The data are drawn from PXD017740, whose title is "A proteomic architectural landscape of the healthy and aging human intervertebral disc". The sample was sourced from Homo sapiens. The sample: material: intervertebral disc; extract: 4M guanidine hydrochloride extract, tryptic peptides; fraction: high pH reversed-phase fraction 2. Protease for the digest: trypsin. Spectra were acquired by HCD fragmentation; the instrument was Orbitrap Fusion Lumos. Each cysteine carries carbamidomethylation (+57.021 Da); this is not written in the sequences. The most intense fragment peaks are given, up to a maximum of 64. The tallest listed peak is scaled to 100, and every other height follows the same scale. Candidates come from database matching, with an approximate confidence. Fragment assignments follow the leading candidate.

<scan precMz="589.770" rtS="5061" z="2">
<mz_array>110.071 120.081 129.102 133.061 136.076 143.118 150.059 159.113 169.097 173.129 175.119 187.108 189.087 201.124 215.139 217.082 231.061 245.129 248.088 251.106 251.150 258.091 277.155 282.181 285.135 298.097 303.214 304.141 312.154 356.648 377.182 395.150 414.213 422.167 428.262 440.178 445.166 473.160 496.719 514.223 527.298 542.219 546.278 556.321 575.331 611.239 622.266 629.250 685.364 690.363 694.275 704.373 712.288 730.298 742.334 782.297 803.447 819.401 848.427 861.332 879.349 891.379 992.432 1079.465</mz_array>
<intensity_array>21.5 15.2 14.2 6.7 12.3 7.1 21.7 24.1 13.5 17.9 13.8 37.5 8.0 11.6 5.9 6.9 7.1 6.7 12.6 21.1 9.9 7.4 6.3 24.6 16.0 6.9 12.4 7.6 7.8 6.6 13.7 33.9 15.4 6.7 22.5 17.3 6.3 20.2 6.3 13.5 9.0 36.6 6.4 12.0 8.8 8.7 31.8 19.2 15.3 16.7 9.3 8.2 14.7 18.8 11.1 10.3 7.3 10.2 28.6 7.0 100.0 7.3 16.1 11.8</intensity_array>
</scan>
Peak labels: imm H at 110.071; imm F at 120.081; y1 at 150.059; a2 at 159.113; b2-H2O at 169.097; b2 at 187.108; y2 at 251.106; b3-H2O at 282.181; int(PCH) at 395.150; y7²⁺ at 440.178; int(CHF) at 445.166; y8²⁺ at 496.719; int(PCHF) at 542.219; y5 at 622.266; int(PCHFS) at 629.250; int(PCHFST) at 730.298; y6 at 782.297; y7-H2O at 861.332; y7 at 879.349; y8 at 992.432; y9 at 1079.465
Match: VSLPCHFSTM
Conf.: 99%
PTMs: only the fixed ones
Calculated mass: 1177.5260 Da
Cleavages seen: 7 of 9
Protein match: Versican core protein (VCAN, P13611)
Position in protein: 40-49
Observed mass: 1177.525 Da
Residues whose order the peaks leave open: H6-S8